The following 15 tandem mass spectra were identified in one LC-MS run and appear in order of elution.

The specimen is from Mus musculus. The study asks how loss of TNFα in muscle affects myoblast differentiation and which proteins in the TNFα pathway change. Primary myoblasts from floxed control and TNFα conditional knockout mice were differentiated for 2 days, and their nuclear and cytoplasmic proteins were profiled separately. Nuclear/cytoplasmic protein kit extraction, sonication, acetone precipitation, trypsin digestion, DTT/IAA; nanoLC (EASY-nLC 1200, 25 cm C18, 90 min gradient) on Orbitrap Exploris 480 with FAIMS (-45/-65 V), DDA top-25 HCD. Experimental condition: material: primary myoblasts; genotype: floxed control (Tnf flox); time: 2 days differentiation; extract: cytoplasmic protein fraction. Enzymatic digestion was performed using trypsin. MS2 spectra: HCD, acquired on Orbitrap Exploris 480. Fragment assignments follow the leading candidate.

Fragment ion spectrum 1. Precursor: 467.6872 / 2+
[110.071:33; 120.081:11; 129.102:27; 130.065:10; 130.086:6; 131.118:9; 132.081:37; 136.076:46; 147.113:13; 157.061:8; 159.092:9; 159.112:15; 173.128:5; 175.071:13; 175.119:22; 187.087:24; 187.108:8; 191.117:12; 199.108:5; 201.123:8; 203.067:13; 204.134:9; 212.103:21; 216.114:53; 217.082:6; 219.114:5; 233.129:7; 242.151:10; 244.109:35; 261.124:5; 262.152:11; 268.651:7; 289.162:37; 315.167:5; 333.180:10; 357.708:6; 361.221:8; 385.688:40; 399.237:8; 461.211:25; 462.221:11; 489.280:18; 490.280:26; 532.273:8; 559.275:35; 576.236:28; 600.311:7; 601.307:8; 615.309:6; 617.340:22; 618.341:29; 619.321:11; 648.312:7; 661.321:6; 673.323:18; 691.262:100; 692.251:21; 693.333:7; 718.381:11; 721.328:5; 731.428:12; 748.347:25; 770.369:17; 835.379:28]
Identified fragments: [(175.119, "y1"), (289.162, "y2"), (461.211, "y4"), (576.236, "y5"), (691.262, "y6"), (244.109, "b2"), (216.114, "a2"), (159.092, "imm W")]
Suggested sequence: GWDDGDNR (very high, 98%)
Monoisotopic mass: 933.3577 Da
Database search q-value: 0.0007
Residues the ladder does not order: G1-W2, G5-D6

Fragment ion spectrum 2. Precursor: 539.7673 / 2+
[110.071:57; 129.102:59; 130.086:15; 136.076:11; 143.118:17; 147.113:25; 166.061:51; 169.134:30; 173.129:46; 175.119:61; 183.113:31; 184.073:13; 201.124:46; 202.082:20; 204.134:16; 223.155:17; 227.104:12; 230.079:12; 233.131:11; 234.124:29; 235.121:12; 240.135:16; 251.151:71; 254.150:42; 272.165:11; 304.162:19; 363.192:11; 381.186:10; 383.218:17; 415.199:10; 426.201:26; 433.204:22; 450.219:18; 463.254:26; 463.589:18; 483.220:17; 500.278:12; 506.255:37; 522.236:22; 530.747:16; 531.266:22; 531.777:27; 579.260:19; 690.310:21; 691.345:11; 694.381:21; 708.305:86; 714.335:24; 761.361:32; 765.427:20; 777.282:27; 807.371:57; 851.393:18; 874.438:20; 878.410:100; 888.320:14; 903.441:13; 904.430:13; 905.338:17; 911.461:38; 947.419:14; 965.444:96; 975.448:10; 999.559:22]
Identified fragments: [(147.113, "y1"), (363.192, "y3"), (450.219, "y4"), (579.260, "y5"), (708.305, "y6"), (807.371, "y7"), (878.410, "y8"), (965.444, "y9"), (483.220, "y9++"), (201.124, "b2"), (500.278, "b5"), (129.102, "y1-H2O"), (130.086, "y1-NH3"), (183.113, "b2-H2O"), (254.150, "b3-H2O"), (173.129, "a2")]
Suggested sequence: LSAVEESTDK (very high, 99%)
Monoisotopic mass: 1077.5190 Da
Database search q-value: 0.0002
Residues the ladder does not order: T8-D9

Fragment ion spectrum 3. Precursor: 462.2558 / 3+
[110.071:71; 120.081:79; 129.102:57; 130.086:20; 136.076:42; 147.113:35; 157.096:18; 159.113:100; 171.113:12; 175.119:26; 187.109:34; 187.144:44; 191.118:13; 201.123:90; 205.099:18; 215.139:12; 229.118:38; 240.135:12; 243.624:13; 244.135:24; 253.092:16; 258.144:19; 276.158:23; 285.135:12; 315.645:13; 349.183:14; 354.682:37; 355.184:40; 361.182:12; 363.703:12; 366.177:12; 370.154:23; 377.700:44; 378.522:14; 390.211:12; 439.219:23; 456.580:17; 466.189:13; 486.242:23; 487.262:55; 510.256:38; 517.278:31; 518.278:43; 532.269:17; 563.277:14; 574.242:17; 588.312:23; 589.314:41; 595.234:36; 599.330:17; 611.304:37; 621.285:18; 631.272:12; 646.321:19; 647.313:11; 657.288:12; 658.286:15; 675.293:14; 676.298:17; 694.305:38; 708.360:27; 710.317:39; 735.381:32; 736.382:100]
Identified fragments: [(175.119, "y1"), (349.183, "y3"), (486.242, "y4"), (243.624, "y4++"), (599.330, "y5"), (258.144, "b2"), (240.135, "b2-H2O"), (456.580, "precursor-NH3+++"), (110.071, "imm H")]
Suggested sequence: KESLQSLLHSSR (high, 90%)
Monoisotopic mass: 1383.7470 Da
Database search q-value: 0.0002
Residues the ladder does not order: K1-E2, S3-L7

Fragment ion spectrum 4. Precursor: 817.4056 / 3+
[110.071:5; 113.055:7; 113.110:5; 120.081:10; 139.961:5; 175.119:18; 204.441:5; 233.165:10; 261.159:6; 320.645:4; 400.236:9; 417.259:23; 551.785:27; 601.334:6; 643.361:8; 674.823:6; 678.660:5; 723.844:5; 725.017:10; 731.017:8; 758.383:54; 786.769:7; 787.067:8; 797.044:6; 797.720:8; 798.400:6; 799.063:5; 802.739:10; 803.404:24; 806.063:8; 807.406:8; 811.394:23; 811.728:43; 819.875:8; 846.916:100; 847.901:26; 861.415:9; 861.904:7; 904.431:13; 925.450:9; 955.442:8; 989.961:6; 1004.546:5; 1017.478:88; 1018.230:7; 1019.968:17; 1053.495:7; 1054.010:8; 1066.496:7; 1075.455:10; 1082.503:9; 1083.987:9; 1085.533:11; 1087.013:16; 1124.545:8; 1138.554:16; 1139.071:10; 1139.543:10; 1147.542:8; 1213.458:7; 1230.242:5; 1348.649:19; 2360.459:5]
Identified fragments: [(175.119, "y1"), (601.334, "y5"), (1004.546, "y8"), (1348.649, "y11"), (674.823, "y11++"), (803.404, "y13++"), (846.916, "y14++"), (904.431, "y15++"), (1017.478, "y17++"), (261.159, "b2"), (417.259, "b3"), (643.361, "b5"), (758.383, "b6"), (551.785, "b9++"), (723.844, "b12++"), (861.415, "b14++"), (925.450, "b15++"), (1053.495, "b17++"), (1138.554, "b19++"), (1147.542, "y9-NH3"), (1087.013, "y18-NH3++"), (400.236, "b3-NH3"), (1085.533, "b9-NH3"), (233.165, "a2"), (811.394, "precursor-H2O+++"), (811.728, "precursor-NH3+++"), (120.081, "imm F")]
Suggested sequence: FLRPEDSTRPSC(cam)FQQQQGLR (very high, 99%)
Monoisotopic mass: 2449.1921 Da
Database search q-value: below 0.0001
Residues the ladder does not order: F1-L2, P4-E5, T8-R9, P10-C12, F13-Q14, G18-L19

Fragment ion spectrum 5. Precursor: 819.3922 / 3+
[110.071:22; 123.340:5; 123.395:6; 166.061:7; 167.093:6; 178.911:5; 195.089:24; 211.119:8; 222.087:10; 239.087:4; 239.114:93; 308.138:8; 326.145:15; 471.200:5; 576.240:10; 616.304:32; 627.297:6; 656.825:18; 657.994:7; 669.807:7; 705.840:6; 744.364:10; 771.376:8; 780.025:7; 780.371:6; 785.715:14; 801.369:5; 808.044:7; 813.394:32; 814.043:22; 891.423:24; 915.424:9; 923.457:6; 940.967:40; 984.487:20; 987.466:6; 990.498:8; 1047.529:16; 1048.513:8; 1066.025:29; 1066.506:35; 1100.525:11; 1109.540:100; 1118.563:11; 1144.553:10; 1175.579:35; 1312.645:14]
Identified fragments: [(616.304, "y6"), (744.364, "y7"), (891.423, "y8"), (990.498, "y9"), (1047.529, "y10"), (1118.563, "y11"), (1175.579, "y12"), (1312.645, "y13"), (656.825, "y13++"), (771.376, "y15++"), (940.967, "y18++"), (984.487, "y19++"), (1066.025, "y20++"), (1109.540, "y21++"), (239.114, "b2"), (326.145, "b3"), (576.240, "b5"), (915.424, "b8"), (669.807, "b12++"), (1100.525, "y21-H2O++"), (308.138, "b3-H2O"), (471.200, "b4-H2O"), (211.119, "a2"), (813.394, "precursor-H2O+++"), (167.093, "internal HG-CO"), (195.089, "internal HG"), (110.071, "imm H")]
Suggested sequence: THSYSPLETQHGAGVFQPESAGR (very high, 99%)
Monoisotopic mass: 2455.1516 Da
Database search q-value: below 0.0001
Residues the ladder does not order: T1-H2, P6-E8, T9-Q10, P18-R23

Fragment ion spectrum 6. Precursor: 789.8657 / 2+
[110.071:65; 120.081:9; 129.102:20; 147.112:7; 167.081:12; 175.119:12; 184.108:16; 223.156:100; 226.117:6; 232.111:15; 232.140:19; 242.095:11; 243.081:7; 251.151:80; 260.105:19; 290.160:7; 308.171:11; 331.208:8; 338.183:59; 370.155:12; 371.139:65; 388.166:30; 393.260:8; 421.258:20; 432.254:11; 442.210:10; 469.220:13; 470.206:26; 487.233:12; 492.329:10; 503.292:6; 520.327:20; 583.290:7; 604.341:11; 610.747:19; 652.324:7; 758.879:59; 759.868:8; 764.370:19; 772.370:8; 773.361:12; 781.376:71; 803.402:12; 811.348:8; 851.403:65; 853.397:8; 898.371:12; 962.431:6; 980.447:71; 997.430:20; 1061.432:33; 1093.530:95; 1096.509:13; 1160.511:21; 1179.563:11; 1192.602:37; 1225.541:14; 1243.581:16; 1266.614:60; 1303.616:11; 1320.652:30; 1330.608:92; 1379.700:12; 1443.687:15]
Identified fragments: [(175.119, "y1"), (232.140, "y2"), (331.208, "y3"), (432.254, "y4"), (503.292, "y5"), (604.341, "y6"), (764.370, "y7"), (851.403, "y8"), (980.447, "y9"), (1093.530, "y10"), (1192.602, "y11"), (1320.652, "y12"), (962.431, "y9-H2O"), (652.324, "y12-NH3++")]
Suggested sequence: (pyro)-QM(ox)QVLESC(cam)TATVGR (very high, 99%)
Monoisotopic mass: 1577.7178 Da
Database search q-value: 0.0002
Residues the ladder does not order: Q1-M2

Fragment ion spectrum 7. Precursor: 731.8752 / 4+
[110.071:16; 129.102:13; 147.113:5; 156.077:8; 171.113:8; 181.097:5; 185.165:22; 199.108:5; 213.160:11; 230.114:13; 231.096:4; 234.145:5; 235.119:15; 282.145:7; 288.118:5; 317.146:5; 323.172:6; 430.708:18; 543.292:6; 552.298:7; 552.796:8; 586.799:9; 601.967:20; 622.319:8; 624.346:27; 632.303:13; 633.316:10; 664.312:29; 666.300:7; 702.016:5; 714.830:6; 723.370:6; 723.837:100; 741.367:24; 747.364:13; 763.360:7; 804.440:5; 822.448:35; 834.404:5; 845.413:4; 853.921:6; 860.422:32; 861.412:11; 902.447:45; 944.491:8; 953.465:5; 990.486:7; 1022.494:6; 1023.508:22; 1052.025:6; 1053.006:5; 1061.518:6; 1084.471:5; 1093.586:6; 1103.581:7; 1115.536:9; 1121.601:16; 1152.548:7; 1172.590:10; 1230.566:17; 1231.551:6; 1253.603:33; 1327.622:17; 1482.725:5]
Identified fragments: [(156.077, "y1"), (666.300, "y6"), (763.360, "y7"), (430.708, "y8++"), (1172.590, "y11"), (586.799, "y11++"), (741.367, "y14++"), (853.921, "y16++"), (902.447, "y17++"), (601.967, "y17+++"), (1052.025, "y20++"), (624.346, "b6"), (822.448, "b8"), (1121.601, "b11"), (845.413, "y16-NH3++"), (804.440, "b8-H2O"), (1103.581, "b11-H2O"), (552.298, "b11-H2O++"), (323.172, "internal PPQ"), (622.319, "internal PTTPPQ"), (632.303, "internal PPQPPD"), (110.071, "imm H"), (552.796, "b11-H2O++ isotope")]
Suggested sequence: RPTTPAPTPTTPPQPPDPSKPPPGPMQH (high, 90%)
Monoisotopic mass: 2923.4651 Da
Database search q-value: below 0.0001
Residues the ladder does not order: R1-A6, P7-T8, P9-T11, P13-Q14, P15-D17, P18-K20, P23-Q27
Probable co-eluting peptide: HPDASVNFSEFSK, 2+, precursor 732.84. Ions: y1 147.113, y2 234.145, b2 235.119, b10 1084.471, y10 1115.536, y11 1230.566, y12 1327.622

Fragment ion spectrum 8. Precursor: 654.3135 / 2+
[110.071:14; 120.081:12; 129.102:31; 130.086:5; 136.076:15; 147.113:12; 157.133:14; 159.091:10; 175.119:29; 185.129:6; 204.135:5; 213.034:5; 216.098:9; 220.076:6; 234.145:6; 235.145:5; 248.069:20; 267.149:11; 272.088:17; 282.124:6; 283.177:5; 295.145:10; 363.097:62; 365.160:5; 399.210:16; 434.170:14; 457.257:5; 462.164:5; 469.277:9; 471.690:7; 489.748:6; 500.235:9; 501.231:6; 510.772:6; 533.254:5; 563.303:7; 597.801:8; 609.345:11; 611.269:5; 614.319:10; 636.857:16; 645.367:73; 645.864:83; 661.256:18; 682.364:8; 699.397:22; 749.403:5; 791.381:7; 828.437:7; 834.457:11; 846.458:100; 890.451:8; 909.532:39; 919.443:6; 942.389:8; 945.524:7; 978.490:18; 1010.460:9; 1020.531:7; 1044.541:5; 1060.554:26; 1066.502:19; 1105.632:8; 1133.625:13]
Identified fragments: [(147.113, "y1"), (234.145, "y2"), (563.303, "y5"), (749.403, "y7"), (846.458, "y8"), (945.524, "y9"), (1060.554, "y10"), (248.069, "b2"), (363.097, "b3"), (462.164, "b4"), (129.102, "y1-H2O"), (130.086, "y1-NH3"), (220.076, "a2"), (434.170, "a4"), (500.235, "internal PSVTD")]
Suggested sequence: SC(cam)DVPSVTDLSK (very high, 99%)
Monoisotopic mass: 1306.6075 Da
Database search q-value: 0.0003
Residues the ladder does not order: S1-C2, S6-V7, T8-L10

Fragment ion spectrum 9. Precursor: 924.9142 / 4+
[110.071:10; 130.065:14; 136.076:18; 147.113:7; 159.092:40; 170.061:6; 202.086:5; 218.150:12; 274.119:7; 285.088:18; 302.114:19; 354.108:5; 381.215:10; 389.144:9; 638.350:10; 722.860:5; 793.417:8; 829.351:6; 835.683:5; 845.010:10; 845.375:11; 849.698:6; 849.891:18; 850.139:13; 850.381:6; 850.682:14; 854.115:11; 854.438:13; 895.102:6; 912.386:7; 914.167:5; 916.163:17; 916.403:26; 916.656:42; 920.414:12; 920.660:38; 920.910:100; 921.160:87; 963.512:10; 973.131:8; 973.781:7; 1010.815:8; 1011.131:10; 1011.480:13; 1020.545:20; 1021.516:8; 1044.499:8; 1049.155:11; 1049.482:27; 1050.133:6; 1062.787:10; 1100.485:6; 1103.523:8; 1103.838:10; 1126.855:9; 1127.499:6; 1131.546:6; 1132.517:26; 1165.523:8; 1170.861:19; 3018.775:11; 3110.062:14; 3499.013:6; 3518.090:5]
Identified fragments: [(147.113, "y1"), (218.150, "y2"), (381.215, "y3"), (638.350, "y6"), (963.512, "y9"), (1020.545, "y10"), (1044.499, "y20++"), (1010.815, "y28+++"), (1049.155, "y29+++"), (1103.523, "y30+++"), (1132.517, "y31+++"), (1170.861, "y32+++"), (302.114, "b2"), (389.144, "b3"), (1131.546, "y11-NH3"), (274.119, "a2"), (920.414, "precursor-H2O++++"), (920.660, "precursor-NH3++++"), (110.071, "imm H"), (136.076, "imm Y"), (159.092, "imm W"), (920.910, "precursor-NH3++++ isotope"), (921.160, "precursor-NH3++++ 2nd isotope"), (1049.482, "y29+++ isotope")]
Suggested sequence: WDSYDNFSGHREDGMEEVVGHTQGPLDGSLYAK (high, 90%)
Monoisotopic mass: 3695.6223 Da
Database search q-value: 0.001
Residues the ladder does not order: N6-D13, G14-Q23, P25-D27, G28-L30

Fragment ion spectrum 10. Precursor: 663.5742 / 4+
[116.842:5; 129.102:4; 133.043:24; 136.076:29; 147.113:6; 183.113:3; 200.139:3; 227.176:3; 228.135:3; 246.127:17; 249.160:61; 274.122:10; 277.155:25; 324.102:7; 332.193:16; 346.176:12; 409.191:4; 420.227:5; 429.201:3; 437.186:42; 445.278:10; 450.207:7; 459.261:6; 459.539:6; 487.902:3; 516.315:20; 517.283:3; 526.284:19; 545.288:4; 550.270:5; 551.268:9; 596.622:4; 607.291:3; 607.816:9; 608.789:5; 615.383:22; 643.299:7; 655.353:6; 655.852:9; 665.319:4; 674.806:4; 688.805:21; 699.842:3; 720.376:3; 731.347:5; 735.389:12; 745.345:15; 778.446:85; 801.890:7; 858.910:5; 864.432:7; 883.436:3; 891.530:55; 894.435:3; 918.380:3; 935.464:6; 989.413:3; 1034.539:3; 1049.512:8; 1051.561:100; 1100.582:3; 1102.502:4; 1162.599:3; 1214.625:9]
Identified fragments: [(147.113, "y1"), (420.227, "y3"), (551.268, "y4"), (735.389, "y6"), (864.432, "y7"), (935.464, "y8"), (1049.512, "y9"), (1162.599, "y10"), (608.789, "b11++"), (688.805, "b12++"), (459.539, "b12+++"), (745.345, "b13++"), (801.890, "b14++"), (858.910, "b15++"), (894.435, "b16++"), (596.622, "b16+++"), (129.102, "y1-H2O"), (133.043, "imm C(cam)")]
Suggested sequence: KDSSHPVHVDNC(cam)ILNAEALMC(cam)IK (high, 90%)
Monoisotopic mass: 2650.2666 Da
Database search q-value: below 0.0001
Residues the ladder does not order: K1-N11, A18-L19, C21-I22
Probable co-eluting peptide: LYC(cam)IYVAIGQK, 2+, precursor 664.36. Ions: b2 277.155, y3 332.193, b3 437.186, y4 445.278, y5 516.315, b4 550.270, y6 615.383, y7 778.446, b7 883.436, y8 891.530, y9 1051.561, y10 1214.625

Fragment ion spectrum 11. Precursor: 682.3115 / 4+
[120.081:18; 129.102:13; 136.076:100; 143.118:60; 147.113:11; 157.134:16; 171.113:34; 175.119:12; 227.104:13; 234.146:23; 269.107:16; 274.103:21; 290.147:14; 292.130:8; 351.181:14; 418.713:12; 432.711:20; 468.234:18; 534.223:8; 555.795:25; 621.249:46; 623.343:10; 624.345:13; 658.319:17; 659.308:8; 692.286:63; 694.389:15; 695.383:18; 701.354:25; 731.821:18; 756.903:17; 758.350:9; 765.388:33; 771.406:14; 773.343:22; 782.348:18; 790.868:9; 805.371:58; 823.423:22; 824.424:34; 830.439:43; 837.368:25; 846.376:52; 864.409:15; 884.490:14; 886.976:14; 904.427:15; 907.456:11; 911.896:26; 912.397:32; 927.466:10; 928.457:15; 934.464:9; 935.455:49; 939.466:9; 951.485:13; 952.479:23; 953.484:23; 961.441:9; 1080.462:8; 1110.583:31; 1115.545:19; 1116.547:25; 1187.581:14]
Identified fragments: [(175.119, "y1"), (290.147, "y2"), (534.223, "y4"), (621.249, "y5"), (692.286, "y6"), (805.371, "y7"), (269.107, "b2"), (1080.462, "b9"), (731.821, "b13++"), (782.348, "b14++"), (846.376, "b15++"), (911.896, "b16++"), (659.308, "y12-H2O++"), (773.343, "b14-H2O++"), (837.368, "b15-H2O++"), (912.397, "b16++ isotope")]
Suggested sequence: MHC(cam)SGLAWHPDVATQMVLASEDDR (very high, 99%)
Monoisotopic mass: 2725.2047 Da
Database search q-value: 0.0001
Residues the ladder does not order: M1-H2, C3-H9, P10-A13, E21-D22

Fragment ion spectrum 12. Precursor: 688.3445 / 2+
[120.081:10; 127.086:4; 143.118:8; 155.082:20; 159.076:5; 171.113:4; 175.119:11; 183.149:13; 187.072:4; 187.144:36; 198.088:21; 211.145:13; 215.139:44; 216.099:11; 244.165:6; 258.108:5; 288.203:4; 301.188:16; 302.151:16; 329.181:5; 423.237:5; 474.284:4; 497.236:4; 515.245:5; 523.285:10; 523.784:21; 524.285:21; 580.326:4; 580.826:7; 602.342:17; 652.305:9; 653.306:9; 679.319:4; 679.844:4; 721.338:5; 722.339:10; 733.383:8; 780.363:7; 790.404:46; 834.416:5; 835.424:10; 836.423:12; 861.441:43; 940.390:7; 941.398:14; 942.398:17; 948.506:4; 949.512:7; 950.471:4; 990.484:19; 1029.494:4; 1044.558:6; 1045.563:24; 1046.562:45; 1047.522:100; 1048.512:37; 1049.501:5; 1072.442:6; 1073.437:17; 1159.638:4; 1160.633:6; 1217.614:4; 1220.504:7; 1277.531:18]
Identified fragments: [(175.119, "y1"), (288.203, "y2"), (474.284, "y3"), (602.342, "y5"), (733.383, "y6"), (790.404, "y7"), (861.441, "y8"), (990.484, "y9"), (1217.614, "y12"), (159.076, "b2"), (216.099, "b3"), (329.181, "b4"), (515.245, "b6"), (1029.494, "y10-H2O"), (198.088, "b3-H2O"), (497.236, "b6-H2O"), (301.188, "a4"), (258.108, "internal GEA")]
Suggested sequence: ASGLGEAGMGAWLR (very high, 99%)
Monoisotopic mass: 1374.6714 Da
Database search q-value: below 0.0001
Residues the ladder does not order: A1-S2, G10-A11

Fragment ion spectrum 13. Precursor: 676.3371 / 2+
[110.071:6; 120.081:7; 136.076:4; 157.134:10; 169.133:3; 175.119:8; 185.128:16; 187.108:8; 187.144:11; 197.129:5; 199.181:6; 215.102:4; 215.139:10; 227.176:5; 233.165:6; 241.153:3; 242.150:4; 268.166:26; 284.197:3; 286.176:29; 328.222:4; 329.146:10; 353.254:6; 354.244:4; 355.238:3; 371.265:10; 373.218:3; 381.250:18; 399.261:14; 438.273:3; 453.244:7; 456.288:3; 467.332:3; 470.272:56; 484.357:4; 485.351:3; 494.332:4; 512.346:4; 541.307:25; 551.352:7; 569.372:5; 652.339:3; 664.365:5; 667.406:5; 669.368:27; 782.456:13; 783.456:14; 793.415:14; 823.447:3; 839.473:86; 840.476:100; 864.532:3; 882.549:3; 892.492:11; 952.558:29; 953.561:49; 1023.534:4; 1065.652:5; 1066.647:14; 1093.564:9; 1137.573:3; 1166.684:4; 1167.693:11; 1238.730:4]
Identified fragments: [(175.119, "y1"), (793.415, "y7"), (892.492, "y8"), (1023.534, "y9"), (1137.573, "y10"), (215.102, "b2"), (329.146, "b3"), (187.108, "a2"), (120.081, "imm F")]
Suggested sequence: DVNMVEFAVATR (high, 90%)
Monoisotopic mass: 1350.6602 Da
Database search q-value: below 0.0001
Residues the ladder does not order: D1-V2, E6-T11
Probable co-eluting peptide: LATLLGLQAPPTR, 2+, precursor 675.91. Ions: b2 185.128, b3 286.176, y3 373.218, b4 399.261, y4 470.272, b5 512.346, y5 541.307, y6 669.368, y7 782.456, y8 839.473, y9 952.558, y11 1166.684

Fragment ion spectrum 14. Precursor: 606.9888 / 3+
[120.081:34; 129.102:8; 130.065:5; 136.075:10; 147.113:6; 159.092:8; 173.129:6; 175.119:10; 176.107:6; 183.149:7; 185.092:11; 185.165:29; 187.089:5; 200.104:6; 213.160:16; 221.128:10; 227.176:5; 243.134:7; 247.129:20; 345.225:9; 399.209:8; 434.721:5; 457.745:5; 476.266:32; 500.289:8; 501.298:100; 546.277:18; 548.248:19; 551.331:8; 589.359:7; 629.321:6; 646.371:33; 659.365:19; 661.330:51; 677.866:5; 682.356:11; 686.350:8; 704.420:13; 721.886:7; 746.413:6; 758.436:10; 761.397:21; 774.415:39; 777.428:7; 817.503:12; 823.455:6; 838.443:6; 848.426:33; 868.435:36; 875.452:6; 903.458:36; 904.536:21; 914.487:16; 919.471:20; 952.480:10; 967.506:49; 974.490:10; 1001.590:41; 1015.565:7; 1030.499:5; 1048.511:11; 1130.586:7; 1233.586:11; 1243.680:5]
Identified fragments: [(175.119, "y1"), (399.209, "y3"), (546.277, "y4"), (659.365, "y5"), (758.436, "y6"), (1015.565, "y9"), (1130.586, "y10"), (1243.680, "y11"), (721.886, "y13++"), (677.866, "y12-NH3++"), (221.128, "a2"), (120.081, "imm F")]
Suggested sequence: FTQAQLDSGLVLFSHR (high, 90%)
Monoisotopic mass: 1817.9424 Da
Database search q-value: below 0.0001
Residues the ladder does not order: F1-Q3, A4-Q5, S8-L10, S14-H15
Probable co-eluting peptide: RFDEILEASDGIMVAR, 3+, precursor 607.98. Ions: y3 345.225, y4 476.266, b4 548.248, y6 646.371, b5 661.330, y7 761.397, b6 774.415, y8 848.426, b7 903.458, y9 919.471, b8 974.490, y10 1048.511

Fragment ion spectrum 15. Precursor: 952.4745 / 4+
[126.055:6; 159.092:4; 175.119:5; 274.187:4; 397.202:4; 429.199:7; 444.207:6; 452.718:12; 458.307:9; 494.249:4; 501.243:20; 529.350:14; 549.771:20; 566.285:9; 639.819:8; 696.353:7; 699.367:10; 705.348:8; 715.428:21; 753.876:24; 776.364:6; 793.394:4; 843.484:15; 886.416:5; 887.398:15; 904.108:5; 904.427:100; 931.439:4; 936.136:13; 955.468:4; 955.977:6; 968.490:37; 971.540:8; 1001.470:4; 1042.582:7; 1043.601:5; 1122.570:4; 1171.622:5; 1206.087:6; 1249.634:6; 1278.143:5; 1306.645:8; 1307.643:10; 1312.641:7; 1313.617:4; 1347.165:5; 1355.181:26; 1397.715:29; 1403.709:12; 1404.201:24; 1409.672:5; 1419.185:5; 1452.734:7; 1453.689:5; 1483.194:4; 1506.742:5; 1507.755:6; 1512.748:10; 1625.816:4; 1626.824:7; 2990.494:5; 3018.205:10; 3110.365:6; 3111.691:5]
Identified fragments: [(175.119, "y1"), (274.187, "y2"), (458.307, "y4"), (529.350, "y5"), (715.428, "y6"), (843.484, "y7"), (971.540, "y8"), (1042.582, "y9"), (1171.622, "y10"), (1397.715, "y12"), (699.367, "y12++"), (1512.748, "y13"), (1625.816, "y14"), (955.468, "y16++"), (1249.634, "y22++"), (1278.143, "y23++"), (1306.645, "y24++"), (1355.181, "y25++"), (1403.709, "y26++"), (936.136, "y26+++"), (968.490, "y27+++"), (776.364, "b7"), (904.427, "b8"), (452.718, "b8++"), (1001.470, "b9"), (501.243, "b9++"), (549.771, "b10++"), (1507.755, "y28-NH3++"), (886.416, "b8-H2O"), (887.398, "b8-NH3"), (444.207, "b8-NH3++"), (1409.672, "b27-H2O++"), (159.092, "imm W"), (955.977, "y16++ isotope"), (1404.201, "y26++ isotope"), (1626.824, "y14 isotope")]
Suggested sequence: GPNQHELQPPPGGPGTFSVHFLDPEEAQQWAALVR (very high, 99%)
Monoisotopic mass: 3805.8601 Da
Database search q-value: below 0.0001
Residues the ladder does not order: G1-L7, P14-V19, H20-F21, P24-E25, A32-L33